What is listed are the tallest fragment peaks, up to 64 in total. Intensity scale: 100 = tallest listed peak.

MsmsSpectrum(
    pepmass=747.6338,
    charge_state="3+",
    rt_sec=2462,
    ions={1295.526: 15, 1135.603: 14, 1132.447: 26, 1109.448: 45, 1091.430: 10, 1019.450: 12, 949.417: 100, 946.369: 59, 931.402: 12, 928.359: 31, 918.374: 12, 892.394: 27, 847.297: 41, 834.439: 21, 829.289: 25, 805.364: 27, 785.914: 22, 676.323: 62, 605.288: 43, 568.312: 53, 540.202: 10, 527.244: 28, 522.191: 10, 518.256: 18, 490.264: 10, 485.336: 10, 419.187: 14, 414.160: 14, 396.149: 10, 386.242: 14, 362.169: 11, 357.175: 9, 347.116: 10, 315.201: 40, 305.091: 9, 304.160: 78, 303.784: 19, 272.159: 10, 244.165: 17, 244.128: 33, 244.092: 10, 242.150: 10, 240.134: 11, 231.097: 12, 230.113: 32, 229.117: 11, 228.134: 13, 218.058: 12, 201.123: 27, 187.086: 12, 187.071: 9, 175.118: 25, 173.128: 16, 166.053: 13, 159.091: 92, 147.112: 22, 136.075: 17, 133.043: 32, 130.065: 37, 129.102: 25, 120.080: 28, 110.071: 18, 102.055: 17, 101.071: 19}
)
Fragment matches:
m/z 175.118: y(1)+
m/z 304.160: y(2)+
m/z 419.187: y(3)+
m/z 518.256: y(4)+
m/z 605.288: y(5)+
m/z 676.323: y(6)+
m/z 805.364: y(7)+
m/z 892.394: y(8)+
m/z 949.417: y(9)+
m/z 1109.448: y(10)+
m/z 1295.526: y(11)+
m/z 231.097: b(2)+
m/z 540.202: b(5)+
m/z 847.297: b(7)+
m/z 946.369: b(8)+
m/z 1132.447: b(9)+
m/z 931.402: y(9)-H2O+
m/z 1091.430: y(10)-H2O+
m/z 522.191: b(5)-H2O+
m/z 829.289: b(7)-H2O+
m/z 928.359: b(8)-H2O+
m/z 102.055: a(1)+
m/z 918.374: a(8)+
m/z 218.058: int. C(+57.02)G
m/z 305.091: int. C(+57.02)GS
m/z 347.116: int. WC(+57.02)
m/z 110.071: imm(H)
m/z 120.080: imm(F)
m/z 133.043: imm(C(cam))
m/z 159.091: imm(W)
Potential peptides: {"ETDGHC(+57.02)FVWC(+57.02)GSEASVDER": "99%"}
Modifications: carbamidomethylation on C6 and carbamidomethylation on C10 | Formula: C92H133N27O35S2 | Calculated monoisotopic mass: 2239.8899 Da | Matched intensity: 59% | Protein: Gelsolin-like protein 1 isoform X1 (LOC116300252, A0A6P8IE70) | Position in protein: 314-332 | Peptide ends: one end was not made by the enzyme | Residues whose order the peaks leave open: E1-T2, D3-H5, C6-F7

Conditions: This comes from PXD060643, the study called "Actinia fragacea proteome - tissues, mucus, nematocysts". In terms of species, the sample is from Actinia fragacea. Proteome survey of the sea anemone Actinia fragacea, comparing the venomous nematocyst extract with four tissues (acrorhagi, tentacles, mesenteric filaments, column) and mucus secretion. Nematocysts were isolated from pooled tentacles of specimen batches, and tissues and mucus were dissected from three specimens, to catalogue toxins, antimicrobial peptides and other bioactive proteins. Sample details: extract: SDT buffer protein extract, trypsin digest. The digestion used trypsin. Acquired on Q Exactive HF with HCD.